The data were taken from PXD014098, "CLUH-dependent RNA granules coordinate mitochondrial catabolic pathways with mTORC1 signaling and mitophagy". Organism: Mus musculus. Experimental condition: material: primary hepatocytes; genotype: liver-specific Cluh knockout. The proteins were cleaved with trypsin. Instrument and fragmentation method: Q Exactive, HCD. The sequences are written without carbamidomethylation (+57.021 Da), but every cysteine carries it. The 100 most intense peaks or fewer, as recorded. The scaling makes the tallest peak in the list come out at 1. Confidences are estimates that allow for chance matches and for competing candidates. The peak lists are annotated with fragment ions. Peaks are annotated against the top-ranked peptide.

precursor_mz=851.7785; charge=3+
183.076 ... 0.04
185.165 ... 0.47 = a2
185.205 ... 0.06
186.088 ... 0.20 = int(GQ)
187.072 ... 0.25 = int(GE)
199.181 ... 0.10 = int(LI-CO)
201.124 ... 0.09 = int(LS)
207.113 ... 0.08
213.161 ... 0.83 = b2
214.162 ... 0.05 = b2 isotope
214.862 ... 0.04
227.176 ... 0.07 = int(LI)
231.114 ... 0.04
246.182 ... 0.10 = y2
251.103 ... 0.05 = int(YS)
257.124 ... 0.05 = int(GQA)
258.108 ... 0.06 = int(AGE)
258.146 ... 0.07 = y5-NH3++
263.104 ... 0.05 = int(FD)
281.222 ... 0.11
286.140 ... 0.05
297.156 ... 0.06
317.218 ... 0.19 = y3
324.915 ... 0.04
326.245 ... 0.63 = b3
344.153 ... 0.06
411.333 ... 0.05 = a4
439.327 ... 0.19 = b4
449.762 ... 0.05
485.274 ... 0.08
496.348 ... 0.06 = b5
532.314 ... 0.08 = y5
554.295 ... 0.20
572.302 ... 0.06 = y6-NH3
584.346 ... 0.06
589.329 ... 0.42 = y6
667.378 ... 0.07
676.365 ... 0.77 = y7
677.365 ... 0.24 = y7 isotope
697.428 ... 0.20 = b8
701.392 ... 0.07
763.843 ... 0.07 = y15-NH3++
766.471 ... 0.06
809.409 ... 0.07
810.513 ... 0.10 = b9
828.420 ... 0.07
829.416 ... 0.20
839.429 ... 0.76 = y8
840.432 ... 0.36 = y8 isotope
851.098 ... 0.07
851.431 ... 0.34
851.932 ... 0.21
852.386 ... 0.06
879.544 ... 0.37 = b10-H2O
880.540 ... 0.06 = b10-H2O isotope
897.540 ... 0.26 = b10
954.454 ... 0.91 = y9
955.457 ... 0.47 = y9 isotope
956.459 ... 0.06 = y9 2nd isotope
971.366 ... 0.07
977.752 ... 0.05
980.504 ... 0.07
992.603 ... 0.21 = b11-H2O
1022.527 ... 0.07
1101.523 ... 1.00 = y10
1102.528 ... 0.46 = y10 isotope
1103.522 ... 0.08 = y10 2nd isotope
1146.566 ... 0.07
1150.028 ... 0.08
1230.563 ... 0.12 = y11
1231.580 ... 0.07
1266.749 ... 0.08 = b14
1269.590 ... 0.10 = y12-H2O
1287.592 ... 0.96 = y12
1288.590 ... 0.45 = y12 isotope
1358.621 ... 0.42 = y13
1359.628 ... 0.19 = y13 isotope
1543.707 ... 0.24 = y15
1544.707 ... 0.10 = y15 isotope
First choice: VLILGSGGLSIGQAGEFDYSGSQAVK (99%)
Formula: C113H181N29O38; Monoisotopic mass: 2552.3122 Da; Matched intensity: 83%; Backbone bonds with an ion: 19 of 25; Protein match: Carbamoyl-phosphate synthase [ammonia], mitochondrial (Cps1, Q8C196); Protein positions: 425-450; Organism: Mus musculus; Precursor neutral mass: 2552.314 Da